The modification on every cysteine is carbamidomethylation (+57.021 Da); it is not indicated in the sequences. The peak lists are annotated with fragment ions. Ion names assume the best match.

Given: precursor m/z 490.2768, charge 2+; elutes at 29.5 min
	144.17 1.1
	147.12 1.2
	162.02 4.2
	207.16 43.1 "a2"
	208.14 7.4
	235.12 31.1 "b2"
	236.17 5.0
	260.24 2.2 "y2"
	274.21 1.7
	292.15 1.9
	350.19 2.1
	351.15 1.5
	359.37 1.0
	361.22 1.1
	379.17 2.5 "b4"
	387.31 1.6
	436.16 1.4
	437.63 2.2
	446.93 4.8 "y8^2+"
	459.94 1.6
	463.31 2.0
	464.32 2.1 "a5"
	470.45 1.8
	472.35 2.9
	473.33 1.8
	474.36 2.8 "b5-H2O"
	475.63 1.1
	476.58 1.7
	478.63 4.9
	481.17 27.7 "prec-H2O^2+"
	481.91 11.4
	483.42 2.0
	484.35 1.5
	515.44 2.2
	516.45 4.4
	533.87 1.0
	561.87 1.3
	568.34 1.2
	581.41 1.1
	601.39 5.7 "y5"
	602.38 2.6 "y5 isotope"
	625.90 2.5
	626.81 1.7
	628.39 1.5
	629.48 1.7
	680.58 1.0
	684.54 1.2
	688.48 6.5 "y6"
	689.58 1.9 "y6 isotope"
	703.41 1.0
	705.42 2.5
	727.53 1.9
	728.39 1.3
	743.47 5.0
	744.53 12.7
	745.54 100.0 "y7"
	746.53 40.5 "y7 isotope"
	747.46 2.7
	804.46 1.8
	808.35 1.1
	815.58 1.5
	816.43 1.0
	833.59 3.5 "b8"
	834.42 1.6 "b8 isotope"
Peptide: SFGSLEVLK
Confidence: 99%
Molecular formula: C45H74N10O14; Calculated mass: 978.5386 Da; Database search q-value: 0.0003

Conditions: Sample: Eubacterium limosum. Recorded for this sample: strain: ATCC 8486; genome: CP019962.1; material: cells; treatment: gamma-butyrobetaine as growth substrate; dose: 50 mM; medium: defined anaerobic low salt medium. The digest was prepared with trypsin. Mass spectrometer used: Orbitrap Fusion. Fragment tolerance: 0.5 m/z.